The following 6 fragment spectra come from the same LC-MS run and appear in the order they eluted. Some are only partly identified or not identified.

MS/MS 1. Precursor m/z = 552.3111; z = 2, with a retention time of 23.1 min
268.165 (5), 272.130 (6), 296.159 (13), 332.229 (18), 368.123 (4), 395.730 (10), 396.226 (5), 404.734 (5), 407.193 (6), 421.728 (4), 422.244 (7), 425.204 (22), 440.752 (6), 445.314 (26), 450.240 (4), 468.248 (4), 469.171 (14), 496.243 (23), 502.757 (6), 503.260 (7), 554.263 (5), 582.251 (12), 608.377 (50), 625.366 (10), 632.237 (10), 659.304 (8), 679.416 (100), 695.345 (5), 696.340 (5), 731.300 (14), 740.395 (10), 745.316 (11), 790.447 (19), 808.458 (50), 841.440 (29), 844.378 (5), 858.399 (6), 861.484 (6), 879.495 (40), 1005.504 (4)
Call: (pyro)-EIAEAYLGKK
Conf.: leaning
Measured neutral mass: 1102.608 Da
What each peak is:
mz,ion
332.229,y3
445.314,y4
608.377,y5
679.416,y6
808.458,y7
404.734,y7++
879.495,y8
296.159,b3
425.204,b4
496.243,b5
659.304,b6
790.447,y7-H2O
395.730,y7-H2O++
861.484,y8-H2O
407.193,b4-H2O
268.165,a3
468.248,a5

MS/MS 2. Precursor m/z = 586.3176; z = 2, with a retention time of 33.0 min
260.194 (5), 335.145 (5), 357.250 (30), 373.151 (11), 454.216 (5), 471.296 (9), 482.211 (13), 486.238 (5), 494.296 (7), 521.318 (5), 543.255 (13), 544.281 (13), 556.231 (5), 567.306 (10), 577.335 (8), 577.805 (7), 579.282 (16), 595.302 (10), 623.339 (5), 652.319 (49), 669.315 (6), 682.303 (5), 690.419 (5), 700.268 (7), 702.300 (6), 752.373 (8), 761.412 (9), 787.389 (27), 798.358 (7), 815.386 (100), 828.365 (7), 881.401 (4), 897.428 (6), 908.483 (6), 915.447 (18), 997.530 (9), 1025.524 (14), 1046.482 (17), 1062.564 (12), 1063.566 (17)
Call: HS(-h2o)QFIGYPIK
Conf.: fairly confident
Matched intensity: 58% | Measured neutral mass: 1170.621 Da
What each peak is:
mz,ion
260.194,y2
357.250,y3
577.335,y5
690.419,y6
335.145,b3
482.211,b4
595.302,b5
652.319,b6
815.386,b7
1025.524,b9
798.358,b7-NH3
454.216,a4
567.306,a5
787.389,a7
997.530,a9
577.805,parent-NH3++

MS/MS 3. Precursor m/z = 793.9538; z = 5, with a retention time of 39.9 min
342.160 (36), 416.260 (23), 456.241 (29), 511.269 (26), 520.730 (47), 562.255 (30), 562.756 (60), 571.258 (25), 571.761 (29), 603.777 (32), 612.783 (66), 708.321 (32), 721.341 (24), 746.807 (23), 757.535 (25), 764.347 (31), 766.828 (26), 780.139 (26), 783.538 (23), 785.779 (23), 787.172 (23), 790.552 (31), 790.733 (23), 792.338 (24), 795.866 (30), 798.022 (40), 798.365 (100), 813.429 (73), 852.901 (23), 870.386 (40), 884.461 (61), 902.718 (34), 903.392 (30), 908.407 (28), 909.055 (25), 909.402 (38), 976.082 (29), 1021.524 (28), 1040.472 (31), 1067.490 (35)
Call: GFHIHEFGDTTNGC(cam)TSAGAHYNPDNNEHAGPQDQLR with an M+1 precursor
Conf.: tentative
Other possibilities: GFHIHEFGDTTN(deam)GC(cam)TSAGAHYNPDNNEHAGPQDQLR (doubtful); GFHIHEFGDTTNGC(cam)TSAGAHYN(deam)PDNNEHAGPQDQLR (doubtful)
Measured neutral mass: 3964.733 Da (M+1 peak)
What each peak is (best match):
mz,ion
416.260,y3
813.429,y7
884.461,y8
1021.524,y9
511.269,y9++
795.866,y14++
852.901,y15++
764.347,y21+++
798.022,y22+++
870.386,y24+++
908.407,y25+++
342.160,b3
721.341,b6
1040.472,b9
520.730,b9++
571.258,b10++
792.338,b22+++
562.255,b10-H2O++
612.783,b11-H2O++
562.756,b10-H2O++ isotope
571.761,b10++ isotope

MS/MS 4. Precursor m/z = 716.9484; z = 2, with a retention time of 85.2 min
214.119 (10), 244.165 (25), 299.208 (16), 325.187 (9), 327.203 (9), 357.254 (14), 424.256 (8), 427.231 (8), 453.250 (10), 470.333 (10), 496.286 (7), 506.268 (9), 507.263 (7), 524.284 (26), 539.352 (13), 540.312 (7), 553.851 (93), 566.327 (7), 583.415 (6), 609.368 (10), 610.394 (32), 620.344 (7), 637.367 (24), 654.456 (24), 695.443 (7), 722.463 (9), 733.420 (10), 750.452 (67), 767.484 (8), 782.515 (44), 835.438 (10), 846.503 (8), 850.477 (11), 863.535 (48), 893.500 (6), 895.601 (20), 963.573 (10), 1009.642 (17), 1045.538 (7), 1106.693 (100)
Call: GGVLPNIQAILLPK
Conf.: confident
Matched intensity: 66% | Measured neutral mass: 1431.882 Da
What each peak is:
mz,ion
244.165,y2
357.254,y3
470.333,y4
583.415,y5
654.456,y6
782.515,y7
895.601,y8
1009.642,y9
1106.693,y10
553.851,y10++
610.394,y11++
214.119,b3
327.203,b4
424.256,b5
850.477,b9
299.208,a4
325.187,internal LPN
427.231,internal NIQA
524.284,internal PNIQA
637.367,internal PNIQAI

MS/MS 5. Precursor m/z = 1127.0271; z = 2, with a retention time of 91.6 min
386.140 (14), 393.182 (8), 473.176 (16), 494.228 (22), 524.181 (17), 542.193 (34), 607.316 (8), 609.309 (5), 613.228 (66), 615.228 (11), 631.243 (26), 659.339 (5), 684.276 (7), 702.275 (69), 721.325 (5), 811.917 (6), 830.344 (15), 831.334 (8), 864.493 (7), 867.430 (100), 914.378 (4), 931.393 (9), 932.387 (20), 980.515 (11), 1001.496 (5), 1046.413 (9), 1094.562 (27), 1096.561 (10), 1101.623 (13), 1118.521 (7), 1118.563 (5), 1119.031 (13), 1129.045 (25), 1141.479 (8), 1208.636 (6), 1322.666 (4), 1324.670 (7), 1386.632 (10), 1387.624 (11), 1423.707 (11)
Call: C(pyrocam)ELSSAAQTDINLPYLTMDK
Conf.: leaning
Measured neutral mass: 2252.040 Da
What each peak is:
mz,ion
393.182,y3
494.228,y4
607.316,y5
867.430,y7
980.515,y8
1094.562,y9
1322.666,y11
1423.707,y12
811.917,y14++
386.140,b3
473.176,b4
631.243,b6
702.275,b7
830.344,b8
931.393,b9
1046.413,b10
1386.632,b13
542.193,b5-H2O
613.228,b6-H2O
684.276,b7-H2O
914.378,b9-NH3
1141.479,b11-H2O
1118.521,parent-NH3++
721.325,internal PYLTMD
1119.031,parent-NH3++ isotope
1387.624,b13 isotope

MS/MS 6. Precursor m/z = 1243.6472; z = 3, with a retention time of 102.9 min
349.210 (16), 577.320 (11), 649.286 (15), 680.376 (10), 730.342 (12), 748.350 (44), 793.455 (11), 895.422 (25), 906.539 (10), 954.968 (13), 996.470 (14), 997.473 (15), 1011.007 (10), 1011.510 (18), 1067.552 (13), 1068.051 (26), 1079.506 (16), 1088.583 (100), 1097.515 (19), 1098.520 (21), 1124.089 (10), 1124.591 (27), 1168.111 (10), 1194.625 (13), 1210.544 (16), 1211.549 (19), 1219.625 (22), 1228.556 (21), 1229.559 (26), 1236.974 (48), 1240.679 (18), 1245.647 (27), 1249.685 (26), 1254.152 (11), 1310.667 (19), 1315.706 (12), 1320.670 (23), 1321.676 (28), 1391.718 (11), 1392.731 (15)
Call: EQIYDVFTTMPQNIQVILLSATM(ox)PSDVLDVTTK with an M+2 precursor
Conf.: tentative
Other possibilities: EQIYDVFTTMPQNIQVILLSATMP(ox)SDVLDVTTK with an M+2 precursor (doubtful)
Measured neutral mass: 3727.920 Da (M+2 peak)
What each peak is (best match):
mz,ion
349.210,y3
1315.706,y24++
649.286,b5
748.350,b6
895.422,b7
996.470,b8
1097.515,b9
1228.556,b10
730.342,b6-H2O
1079.506,b9-H2O
1210.544,b10-H2O
1211.549,b10-NH3
1236.974,parent-H2O+++
680.376,internal PQNIQV
997.473,b8 isotope
1098.520,b9 isotope
1229.559,b10 isotope

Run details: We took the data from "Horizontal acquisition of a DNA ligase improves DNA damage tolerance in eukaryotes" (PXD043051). The sample material stems from Adineta vaga. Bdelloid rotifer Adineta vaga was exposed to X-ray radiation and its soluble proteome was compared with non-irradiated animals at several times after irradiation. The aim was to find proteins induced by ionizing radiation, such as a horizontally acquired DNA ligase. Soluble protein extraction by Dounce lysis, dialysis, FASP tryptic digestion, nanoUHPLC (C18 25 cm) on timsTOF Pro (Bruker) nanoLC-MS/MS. Sample conditions: material: whole animal soluble protein extract. The protease here was trypsin. Data were collected on timsTOF Pro.